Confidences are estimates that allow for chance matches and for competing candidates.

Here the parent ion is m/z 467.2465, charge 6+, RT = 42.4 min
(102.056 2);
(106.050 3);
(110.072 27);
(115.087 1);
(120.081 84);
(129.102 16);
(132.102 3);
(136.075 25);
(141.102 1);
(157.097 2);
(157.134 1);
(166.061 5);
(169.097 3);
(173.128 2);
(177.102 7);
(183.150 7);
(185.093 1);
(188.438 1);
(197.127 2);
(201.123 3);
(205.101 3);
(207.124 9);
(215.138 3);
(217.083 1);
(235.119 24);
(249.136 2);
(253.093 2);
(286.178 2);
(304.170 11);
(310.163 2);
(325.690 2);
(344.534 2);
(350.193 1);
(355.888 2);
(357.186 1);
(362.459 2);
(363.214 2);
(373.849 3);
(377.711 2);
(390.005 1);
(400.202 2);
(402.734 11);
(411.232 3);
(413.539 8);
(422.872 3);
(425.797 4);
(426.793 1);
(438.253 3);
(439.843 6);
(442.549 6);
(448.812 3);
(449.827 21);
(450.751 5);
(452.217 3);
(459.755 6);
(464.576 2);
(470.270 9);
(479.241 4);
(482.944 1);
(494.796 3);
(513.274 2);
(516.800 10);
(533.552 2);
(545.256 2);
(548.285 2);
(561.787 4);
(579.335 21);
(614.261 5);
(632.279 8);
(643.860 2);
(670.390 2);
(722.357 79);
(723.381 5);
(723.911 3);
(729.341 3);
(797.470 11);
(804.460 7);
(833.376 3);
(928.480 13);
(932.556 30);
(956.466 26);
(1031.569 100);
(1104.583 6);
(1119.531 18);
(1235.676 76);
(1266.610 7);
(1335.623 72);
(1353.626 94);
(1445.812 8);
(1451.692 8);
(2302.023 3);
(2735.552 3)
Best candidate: ARELHDPHYFSPIGFPHKRPHFL
Confidence in the match: 99%
Competing matches: none in contention
Formula: C133H188N38O30
Explained intensity: 60%
Fragment assignments: 1353.626 b11, 120.081 imm F, 722.357 b6, 1235.676 y10, 1335.623 b11-H2O, 110.072 imm H, 956.466 b8, 136.075 imm Y, 235.119 internal PH, 1119.531 b9, 797.470 y6, 304.170 b5++, 470.270 b4, 207.124 internal PH-CO, 632.279 internal PHYFS, 1445.812 y12, 1266.610 b10, 373.849 b9+++, 422.872 b10+++, 132.102 y1, 344.534 y8+++, 253.093 internal HD, 363.214 internal PHK, 102.056 imm E, 157.097 internal SP-CO, 357.186 b3, 185.093 internal SP

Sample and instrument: Taxonomy: Mus musculus. The experiment did not involve protease digestion of the sample. For these measurements the instrument was Q Exactive.